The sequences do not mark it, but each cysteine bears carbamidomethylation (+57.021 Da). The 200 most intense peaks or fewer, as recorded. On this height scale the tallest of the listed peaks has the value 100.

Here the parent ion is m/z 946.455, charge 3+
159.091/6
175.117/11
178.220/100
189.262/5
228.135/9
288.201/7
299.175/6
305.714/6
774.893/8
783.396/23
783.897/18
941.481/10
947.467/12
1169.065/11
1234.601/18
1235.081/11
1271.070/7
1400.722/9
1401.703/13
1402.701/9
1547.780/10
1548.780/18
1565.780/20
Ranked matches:
  INAGFGDDLNCIFNDDNAEK[+114.0429]LVLR: very likely, 90%
Elemental formula: C121H189N35O42S; Share of listed intensity explained: 20%; Cleavages seen: 6 of 23; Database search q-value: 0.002; From protein: DNA-directed RNA polymerase II subunit RPB1 (POLR2A, P24928); Position in protein: 1235-1258; Species: Homo sapiens; Order taken from the database: I1-N2, G4-I12, N14-V22
Peak assignments: y1 at 175.12, b2 at 228.14, y2 at 288.20, b3 at 299.18, y11 at 1400.72, y12 at 1547.78, y12 13C at 1548.78

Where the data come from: Sampled organism(s): Homo sapiens. Recorded for this sample: strain: HEK293T; material: cells; genotype: mysterin RING finger mutant (H4014N) overexpression; extract: K-ε-GG ubiquitin remnant peptide enrichment. The proteins underwent trypsin digestion. Fragment spectra were generated by HCD and measured on Orbitrap Fusion Lumos.